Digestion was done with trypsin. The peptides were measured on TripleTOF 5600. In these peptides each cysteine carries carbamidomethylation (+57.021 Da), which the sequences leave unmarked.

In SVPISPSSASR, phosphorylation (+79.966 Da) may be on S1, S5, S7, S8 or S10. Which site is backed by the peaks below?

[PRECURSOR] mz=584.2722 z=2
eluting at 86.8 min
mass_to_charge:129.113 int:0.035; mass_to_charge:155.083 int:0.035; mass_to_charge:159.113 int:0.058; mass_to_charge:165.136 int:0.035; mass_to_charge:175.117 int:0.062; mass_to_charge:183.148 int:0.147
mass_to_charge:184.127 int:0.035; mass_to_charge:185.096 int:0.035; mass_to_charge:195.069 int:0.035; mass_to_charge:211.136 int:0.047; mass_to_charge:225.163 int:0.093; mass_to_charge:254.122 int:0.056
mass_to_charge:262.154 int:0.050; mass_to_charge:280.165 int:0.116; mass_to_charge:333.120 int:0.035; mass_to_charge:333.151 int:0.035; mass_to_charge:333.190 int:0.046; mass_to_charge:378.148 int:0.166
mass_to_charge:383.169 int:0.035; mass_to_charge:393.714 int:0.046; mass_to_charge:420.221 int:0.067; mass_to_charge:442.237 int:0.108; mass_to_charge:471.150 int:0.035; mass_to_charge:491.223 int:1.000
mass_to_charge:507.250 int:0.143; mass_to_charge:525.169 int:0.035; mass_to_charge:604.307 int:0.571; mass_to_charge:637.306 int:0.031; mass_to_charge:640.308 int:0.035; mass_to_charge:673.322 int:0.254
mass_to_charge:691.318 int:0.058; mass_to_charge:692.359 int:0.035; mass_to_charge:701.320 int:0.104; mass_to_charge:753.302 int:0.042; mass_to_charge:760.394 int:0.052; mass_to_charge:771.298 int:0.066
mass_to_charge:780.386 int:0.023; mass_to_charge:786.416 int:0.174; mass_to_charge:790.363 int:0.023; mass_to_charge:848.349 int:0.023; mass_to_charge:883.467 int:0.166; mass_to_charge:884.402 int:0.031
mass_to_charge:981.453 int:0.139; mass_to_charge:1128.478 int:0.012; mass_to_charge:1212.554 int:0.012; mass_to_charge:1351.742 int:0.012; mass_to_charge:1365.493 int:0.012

With the modification on S5 there is a fit to y5+ at 507.250 and y6+ at 604.307; with it on S7 there is not. Ion(s) y4+ at 420.221, y5+ at 507.250 and y6+ at 604.307: match for S5, no match for S8. The signal assigned to y9++ at 491.223, y7+ at 771.298 and y9+ at 981.453 is compatible with S5 and not with S1. With the modification at S5, the peptide reads SVPIS[+79.9663]PSSASR.

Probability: 0.99
Peak labels: 491.223 y9++, 604.307 y6+, 673.322 y7-H3PO4+, 786.416 y8-H3PO4+, 883.467 y9-H3PO4+, 507.250 y5+, 981.453 y9+, 442.237 y9-H3PO4++, 420.221 y4+, 771.298 y7+, 175.117 y1+, 159.113 a2+, 262.154 y2+, 333.190 y3+, 393.714 y8-H3PO4++, 753.302 y7-H2O+, 129.113 R immonium, 884.402 y8+